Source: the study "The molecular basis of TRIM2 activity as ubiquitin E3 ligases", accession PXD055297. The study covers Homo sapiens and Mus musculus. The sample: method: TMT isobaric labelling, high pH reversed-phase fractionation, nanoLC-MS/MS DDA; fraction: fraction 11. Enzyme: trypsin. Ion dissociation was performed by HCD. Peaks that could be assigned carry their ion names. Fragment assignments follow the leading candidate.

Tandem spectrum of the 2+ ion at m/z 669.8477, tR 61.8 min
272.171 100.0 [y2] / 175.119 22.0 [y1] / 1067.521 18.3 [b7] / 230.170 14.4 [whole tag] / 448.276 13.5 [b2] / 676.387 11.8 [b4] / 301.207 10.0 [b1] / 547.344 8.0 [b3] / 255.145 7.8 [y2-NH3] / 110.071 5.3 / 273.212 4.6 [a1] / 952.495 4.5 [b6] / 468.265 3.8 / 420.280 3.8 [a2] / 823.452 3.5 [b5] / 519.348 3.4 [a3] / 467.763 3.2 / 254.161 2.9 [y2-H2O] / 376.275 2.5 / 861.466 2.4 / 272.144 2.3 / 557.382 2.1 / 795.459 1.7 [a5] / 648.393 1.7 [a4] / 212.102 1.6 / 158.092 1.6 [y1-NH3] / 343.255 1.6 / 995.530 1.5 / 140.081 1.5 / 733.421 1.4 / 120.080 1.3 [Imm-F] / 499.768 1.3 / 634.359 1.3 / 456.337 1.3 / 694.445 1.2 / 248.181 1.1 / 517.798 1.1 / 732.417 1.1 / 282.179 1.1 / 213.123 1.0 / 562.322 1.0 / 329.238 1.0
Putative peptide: [TMT6plex]-AFVEFEDPR
Confidence in the match: 0.99
Chemical formula: C59[13C]4H92N13[15N]O18
Monoisotopic mass: 1337.6819 Da
Bonds covered: 8 of 8
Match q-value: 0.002
Observed mass: 1337.681 Da
Peptide ends: one end was not made by the enzyme